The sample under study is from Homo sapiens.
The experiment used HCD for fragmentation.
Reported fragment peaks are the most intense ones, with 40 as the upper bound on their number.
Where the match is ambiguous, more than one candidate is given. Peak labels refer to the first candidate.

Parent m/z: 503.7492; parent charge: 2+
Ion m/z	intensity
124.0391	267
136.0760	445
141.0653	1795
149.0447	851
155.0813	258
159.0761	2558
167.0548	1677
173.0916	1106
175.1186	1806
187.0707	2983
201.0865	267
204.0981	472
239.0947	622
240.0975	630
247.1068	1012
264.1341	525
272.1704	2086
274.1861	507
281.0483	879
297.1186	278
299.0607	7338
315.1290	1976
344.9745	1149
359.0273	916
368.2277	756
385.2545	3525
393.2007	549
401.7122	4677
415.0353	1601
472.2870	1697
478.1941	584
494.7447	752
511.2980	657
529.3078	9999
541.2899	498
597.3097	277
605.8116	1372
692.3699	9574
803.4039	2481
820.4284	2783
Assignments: y1+ at 175.1186; y3+ at 385.2545; y4+ at 472.2870; y5+ at 529.3078; y6+ at 692.3699; y7+ at 820.4284; b2+ at 187.0707; b3+ at 315.1290; b4+ at 478.1941; y3-NH3+ at 368.2277; y5-H2O+ at 511.2980; y7-NH3+ at 803.4039; y7-H2O++ at 401.7122; b3-H2O+ at 297.1186; a2+ at 159.0761; prec-H2O++ at 494.7447; immonium Y at 136.0760
Peptide candidates:
1) GEQYGSPIR | 0.99
Molecular formula: C43H67N13O15 | Calculated mass: 1005.4880 Da | Bond coverage: 6 of 8 | Protein: Stromal cell-derived factor 2-like protein 1 (SDF2L1, Q9HCN8) | Taxon: Homo sapiens | Stretches of unproven order: G1-E2, P7-I8